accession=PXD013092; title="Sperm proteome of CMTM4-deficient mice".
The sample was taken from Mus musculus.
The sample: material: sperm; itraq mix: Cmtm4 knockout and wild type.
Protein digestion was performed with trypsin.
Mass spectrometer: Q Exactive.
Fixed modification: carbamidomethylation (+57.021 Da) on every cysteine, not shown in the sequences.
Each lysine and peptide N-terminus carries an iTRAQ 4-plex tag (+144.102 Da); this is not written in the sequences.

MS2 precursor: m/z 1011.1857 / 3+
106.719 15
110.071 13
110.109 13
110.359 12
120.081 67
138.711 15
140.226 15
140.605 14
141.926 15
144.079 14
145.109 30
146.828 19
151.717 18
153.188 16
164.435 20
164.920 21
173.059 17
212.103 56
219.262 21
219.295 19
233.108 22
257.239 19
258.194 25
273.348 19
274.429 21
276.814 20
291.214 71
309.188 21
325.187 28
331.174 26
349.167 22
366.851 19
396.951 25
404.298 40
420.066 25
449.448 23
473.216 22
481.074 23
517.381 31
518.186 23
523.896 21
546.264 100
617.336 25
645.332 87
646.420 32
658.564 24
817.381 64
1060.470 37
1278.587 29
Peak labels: 291.21 y1 | 404.30 y2 | 517.38 y3 | 646.42 y4 | 331.17 b2 | 546.26 b4 | 645.33 b5 | 817.38 b7 | 1060.47 b10 | 1278.59 b12 | 617.34 a5 | 212.10 internal-PN | 325.19 internal-PNI | 120.08 imm. F | 145.11 tag ion
Possible sequences: {"DATNVGDEGGFAPNILENNEALELLK": 0.90}
Elemental formula: C126[13C]6H211N33[15N]2O46 | Calculated monoisotopic mass: 3030.5389 Da | Error: -1.2 ppm | Share of listed intensity explained: 53% | Source protein: Beta-enolase (Eno3, P21550) | Measured neutral mass: 3030.535 Da